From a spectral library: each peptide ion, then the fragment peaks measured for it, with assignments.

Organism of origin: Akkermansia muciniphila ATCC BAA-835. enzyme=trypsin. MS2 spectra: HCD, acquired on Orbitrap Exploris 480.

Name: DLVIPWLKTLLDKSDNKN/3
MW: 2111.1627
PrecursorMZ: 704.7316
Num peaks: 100
101.071 36
102.055 35
104.053 39
110.071 97
120.081 106
125.071 33
129.102 324
133.060 54 y1
136.075 70
141.103 25
156.077 60
157.134 56
159.092 29 Imm-W
185.128 40
185.165 114 LV-CO internal
201.124 694 a2
213.160 42 LV internal
215.139 27 TL internal
226.120 31
229.118 999 b2
242.186 63 LK internal
243.142 27
247.129 29
256.145 105 PW-CO internal
261.156 51 y2
283.167 71
284.139 300 PW internal
328.187 880 b3
375.200 109 y3
397.224 199 IPW internal
441.271 38 b4
525.316 67 PWLK internal
552.297 50
557.974 172
558.308 209
573.297 38
577.256 70 y5
595.667 34 y15 3+
626.363 53 PWLKT internal
638.344 35 y11 2+
686.375 41 y12-NH3 2+
687.343 34 y6-H2O
688.324 43 y6-NH3
690.384 27
691.363 25
694.889 59 y12 2+
695.390 62 y12 2+ 13C
695.883 27
706.374 72
713.369 26
721.432 33
722.406 32
733.421 26
739.443 53
761.416 34
761.919 49
762.422 56
770.433 300
779.439 62
779.923 51
787.929 79 y13 2+
801.413 51
805.437 25
818.455 32
818.944 46
819.433 74
820.378 120 y7
826.962 59
827.461 152
827.947 280 y14-NH3 2+
836.458 833 y14 2+
837.946 57
852.526 63
857.940 33
876.483 37
884.488 75 y15-NH3 2+
893.002 195 y15 2+
914.498 29
918.492 36
933.463 106 y8
934.483 48
942.535 107 y16 2+
964.504 85
967.563 64
968.555 41
1000.007 26
1015.543 51
1031.575 37
1046.535 58
1095.633 41
1130.565 33 y10-NH3
1143.611 28
1144.635 24
1147.596 154 y10
1162.621 53
1258.643 34
1275.689 99 y11
1297.713 66
1388.774 62 y12
1411.764 29
Conf.: 0.99

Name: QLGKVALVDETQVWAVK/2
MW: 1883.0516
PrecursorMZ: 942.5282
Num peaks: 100
101.046 36
101.158 23
129.102 128 y1-H2O
159.092 31 Imm-W
175.119 44
186.124 66
214.155 38 a2
226.119 60
242.149 27 b2
244.129 57
246.181 28 y2
258.122 22
286.115 21
317.219 43 y3
340.162 23
341.146 27
358.174 36
409.255 21 b4-H2O
410.242 18 b4-NH3
415.192 22
420.203 139
427.266 21 b4
433.183 68
467.188 21
484.213 40
490.315 24
491.297 34
495.185 27
501.247 22
503.298 68 y4
508.321 30 b5-H2O
509.308 74 b5-NH3
512.210 53
526.339 36 b5
529.239 69
544.254 18
546.263 25
580.354 32 b6-NH3
592.249 66
597.382 28 b6
602.366 19 y5
631.284 20
642.241 34
643.258 22
648.309 32
659.280 66
676.301 55
685.335 24
693.432 25 b7-NH3
715.318 23
744.368 39
754.344 18
755.327 52
761.394 48
771.383 19
772.367 79
789.390 103
809.522 18 b8
812.334 93
813.327 35
821.956 25 y15 2+
822.470 31
862.383 18
871.417 20
885.420 47
890.399 22
890.901 27
891.391 22
892.367 56
909.389 999
914.447 18
925.504 21
930.446 35
931.457 45
932.474 17
933.542 72 parent-H2O 2+
934.041 215
947.472 49
958.444 60
960.511 32 y8
975.468 104
1075.549 66 y9
1077.474 27
1078.444 41
1095.468 467
1174.607 76 y10
1208.554 172
1209.555 184
1287.701 52 y11
1355.624 70
1356.622 107
1358.739 88 y12
1457.797 47 y13
1458.816 50
1469.674 25
1470.660 34
1526.675 51
1527.682 76
1640.736 25
1641.736 49
Conf.: 0.90

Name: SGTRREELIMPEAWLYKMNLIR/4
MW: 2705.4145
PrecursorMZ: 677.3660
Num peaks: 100
101.071 46
102.055 41 Imm-E
104.053 177 Imm-M
110.071 78
120.081 152
129.102 628
130.065 141
136.076 405 Imm-Y
147.113 36
159.092 457 Imm-W
175.119 192 y1
187.145 45
201.124 39
222.095 46
227.103 37 PE internal
249.161 57
267.116 276
275.176 42
292.167 86 YK internal
295.112 88
303.170 44
303.215 55
363.186 37
387.736 137 y6 2+
408.703 55 b7 2+
432.257 49
469.267 121 y7 2+
515.332 176 y4
521.785 74 b9 2+
525.813 79 y8 2+
545.343 44
583.307 44
587.309 263 b10 2+
618.849 69 y9 2+
646.372 575 y5
654.370 77 y10 2+
659.384 106
663.361 51
667.848 67
668.347 144
670.360 44
671.378 54
672.875 59
673.106 86 parent-NH3 4+
673.358 138 parent-NH3 4+ 13C
679.372 42
686.353 59
700.355 519 b12 2+
716.403 38
721.872 122
722.386 73
725.379 45
732.416 97
732.562 57
732.701 51
735.873 999 b13 2+
737.399 37
762.229 37
762.411 36
764.391 76
767.413 134 y12 2+
770.401 41
774.466 436 y6
800.451 65
806.925 78
807.416 82
814.452 36
814.710 40
814.913 237
820.935 110
825.460 39
828.455 51
828.914 788 b14 2+
830.434 39
832.960 49
833.446 59
835.462 74
835.640 44
844.970 40
848.070 81
856.419 43
871.458 134
885.457 511 b15 2+
898.996 35
903.493 52
908.490 101
912.464 36 b8-NH3
937.531 565 y7
952.526 55
952.990 73
958.022 76
958.509 63
966.986 254 b16 2+
975.506 57
1004.535 47
1012.549 39
1025.537 39 b9-NH3
1050.611 198 y8
1087.592 38
1255.667 39
Conf.: 0.90